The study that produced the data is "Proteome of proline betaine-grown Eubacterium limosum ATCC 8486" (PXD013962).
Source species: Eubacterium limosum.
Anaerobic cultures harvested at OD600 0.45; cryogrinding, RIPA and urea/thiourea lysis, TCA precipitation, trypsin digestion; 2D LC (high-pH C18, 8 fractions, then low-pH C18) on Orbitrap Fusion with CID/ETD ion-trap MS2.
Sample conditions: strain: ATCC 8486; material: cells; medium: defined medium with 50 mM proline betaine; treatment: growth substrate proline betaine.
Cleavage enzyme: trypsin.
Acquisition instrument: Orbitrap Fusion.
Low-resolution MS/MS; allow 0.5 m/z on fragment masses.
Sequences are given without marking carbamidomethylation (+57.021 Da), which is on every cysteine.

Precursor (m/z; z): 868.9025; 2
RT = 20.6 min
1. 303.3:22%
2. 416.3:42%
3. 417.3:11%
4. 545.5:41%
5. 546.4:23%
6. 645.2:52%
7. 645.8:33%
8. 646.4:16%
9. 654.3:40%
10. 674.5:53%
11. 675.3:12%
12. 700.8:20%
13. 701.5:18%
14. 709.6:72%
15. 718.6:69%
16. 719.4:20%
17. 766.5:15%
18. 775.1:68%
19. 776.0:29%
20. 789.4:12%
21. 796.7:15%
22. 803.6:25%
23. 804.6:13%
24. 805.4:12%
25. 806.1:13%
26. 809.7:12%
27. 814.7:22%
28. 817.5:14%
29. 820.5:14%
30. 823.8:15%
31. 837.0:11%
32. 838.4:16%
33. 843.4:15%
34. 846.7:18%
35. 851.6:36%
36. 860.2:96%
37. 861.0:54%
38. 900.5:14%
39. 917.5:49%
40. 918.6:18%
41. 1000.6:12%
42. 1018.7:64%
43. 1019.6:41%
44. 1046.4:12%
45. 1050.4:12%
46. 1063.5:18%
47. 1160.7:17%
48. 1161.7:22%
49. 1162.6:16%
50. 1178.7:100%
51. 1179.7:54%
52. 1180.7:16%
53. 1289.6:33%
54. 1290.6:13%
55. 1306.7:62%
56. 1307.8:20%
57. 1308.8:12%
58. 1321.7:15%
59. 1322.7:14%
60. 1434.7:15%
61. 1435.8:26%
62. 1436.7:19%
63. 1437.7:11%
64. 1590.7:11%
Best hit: GMIEQCTNEEEIRK (very strong)
Mods: only the fixed ones; Theoretical neutral mass: 1735.7869 Da; Bond coverage: 12 of 13; Protein: Tyrosine--tRNA ligase (tyrS, A0ABT5USK4); Position in protein: 12-25; Species: Eubacterium limosum; Order not fixed by the main ion series: G1-M2
Annotated peaks: 303.3 y2 +RK, 416.3 y3 +I, 545.5 y4 +E, 674.5 y5 +E, 803.6 y6 +E, 917.5 y7 +N, 1018.7 y8 +T, 1178.7 y9 +C, 1306.7 y10 +Q, 654.3 y10 2+, 1435.8 y11 +E, 718.6 y11 2+, 775.1 y12 2+ +I, 820.5 b7, 1063.5 b9 +NE, 1321.7 b11 +EE, 1434.7 b12 +I, 1590.7 b13 +R, 900.5 y7-NH3, 1000.6 y8-H2O, 1160.7 y9-H2O, 1161.7 y9-NH3, 1046.4 b9-NH3, 860.2 parent-H2O 2+, 417.3 y3 13C, 675.3 y5 13C, 804.6 y6 13C, 918.6 y7 13C, 1019.6 y8 13C, 1162.6 y9-NH3 13C, 1179.7 y9 13C, 1307.8 y10 13C, 1322.7 b11 13C, 1436.7 y11 13C